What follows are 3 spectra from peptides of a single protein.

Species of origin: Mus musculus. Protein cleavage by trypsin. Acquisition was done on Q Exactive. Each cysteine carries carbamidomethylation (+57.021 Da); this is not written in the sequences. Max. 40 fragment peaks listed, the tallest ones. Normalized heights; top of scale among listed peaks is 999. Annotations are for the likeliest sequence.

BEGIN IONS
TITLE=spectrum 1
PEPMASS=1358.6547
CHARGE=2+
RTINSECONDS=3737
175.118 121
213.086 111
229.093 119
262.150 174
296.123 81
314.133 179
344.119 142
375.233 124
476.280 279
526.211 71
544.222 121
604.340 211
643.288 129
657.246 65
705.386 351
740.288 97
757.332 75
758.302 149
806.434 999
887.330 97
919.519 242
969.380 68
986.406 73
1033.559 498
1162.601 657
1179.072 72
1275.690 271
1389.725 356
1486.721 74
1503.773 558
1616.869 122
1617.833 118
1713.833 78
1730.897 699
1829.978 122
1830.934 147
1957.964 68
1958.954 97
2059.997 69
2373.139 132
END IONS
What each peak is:
- y1, 175.118
- y2, 262.150
- y3, 375.233
- y4, 476.280
- y5, 604.340
- y6, 705.386
- y7, 806.434
- y8, 919.519
- y9, 1033.559
- y10, 1162.601
- y11, 1275.690
- y12, 1389.725
- y13, 1503.773
- y14, 1616.869
- y15, 1730.897
- y16, 1829.978
- b2, 229.093
- b3, 344.119
- b6, 657.246
- b8, 887.330
- b9, 986.406
- b7-H2O, 740.288
- b9-NH3, 969.380
- internal DP, 213.086
- internal PDT-H2O, 296.123
- internal PDT, 314.133
- internal PDTTE, 544.222
- internal PDTTEV, 643.288
Proposed peptide: NNDPDTTEVNLNNIENITTQTLSR
Assignment confidence: very strong, 99%

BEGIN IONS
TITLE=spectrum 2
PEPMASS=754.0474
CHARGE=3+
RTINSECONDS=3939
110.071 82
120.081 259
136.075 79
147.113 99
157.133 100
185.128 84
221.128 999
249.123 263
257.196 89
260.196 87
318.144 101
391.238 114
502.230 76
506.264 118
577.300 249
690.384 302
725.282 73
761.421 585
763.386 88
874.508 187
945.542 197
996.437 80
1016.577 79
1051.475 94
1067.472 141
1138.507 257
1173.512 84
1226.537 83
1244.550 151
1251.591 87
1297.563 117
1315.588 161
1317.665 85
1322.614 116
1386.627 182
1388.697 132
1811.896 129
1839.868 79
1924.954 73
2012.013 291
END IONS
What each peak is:
- y1, 147.113
- y2, 260.196
- y3, 391.238
- y4, 506.264
- y5, 577.300
- y6, 690.384
- y7, 761.421
- y8, 874.508
- y9, 945.542
- y10, 1016.577
- y13, 1317.665
- y14, 1388.697
- y15++, 763.386
- y18, 1811.896
- y20, 2012.013
- b2, 249.123
- b11, 1173.512
- b12, 1244.550
- b13, 1315.588
- b14, 1386.627
- b3-H2O, 318.144
- b12-H2O, 1226.537
- a2, 221.128
- internal LA-CO, 157.133
- internal LA, 185.128
- imm H, 110.071
- imm F, 120.081
Proposed peptide: TFSLANTHADDAAAIAIADMLK
Assignment confidence: very strong, 99%

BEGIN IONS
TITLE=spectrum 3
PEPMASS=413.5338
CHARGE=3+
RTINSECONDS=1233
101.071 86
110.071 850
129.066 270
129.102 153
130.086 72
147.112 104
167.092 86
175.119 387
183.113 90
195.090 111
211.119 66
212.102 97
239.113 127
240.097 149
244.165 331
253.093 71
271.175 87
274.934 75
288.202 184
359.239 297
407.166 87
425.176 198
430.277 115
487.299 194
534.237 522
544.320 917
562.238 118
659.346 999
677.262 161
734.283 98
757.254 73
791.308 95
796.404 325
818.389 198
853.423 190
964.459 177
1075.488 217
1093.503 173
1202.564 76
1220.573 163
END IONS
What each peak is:
- y1, 175.119
- y2, 288.202
- y3, 359.239
- y4, 430.277
- y5, 487.299
- y6, 544.320
- y7, 659.346
- y8, 796.404
- y9, 853.423
- y2-NH3, 271.175
- y10-H2O, 964.459
- y11-NH3, 1093.503
- b2-H2O, 239.113
- b2-NH3, 240.097
- b4-H2O, 425.176
- b5-H2O, 562.238
- b6-H2O, 677.262
- b7-H2O, 734.283
- b8-H2O, 791.308
- a1, 101.071
- internal GA, 129.066
- internal HD, 253.093
- imm H, 110.071
Proposed peptide: QQEGHDGGAALR
Assignment confidence: very strong, 99%

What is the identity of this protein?
Leiomodin-2 (Lmod2, Q3UHZ5).

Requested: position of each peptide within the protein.
NNDPDTTEVNLNNIENITTQTLSR (215-238), TFSLANTHADDAAAIAIADMLK (251-272), QQEGHDGGAALR (372-383).

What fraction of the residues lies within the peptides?
Coverage = 58/550 residues = 11%.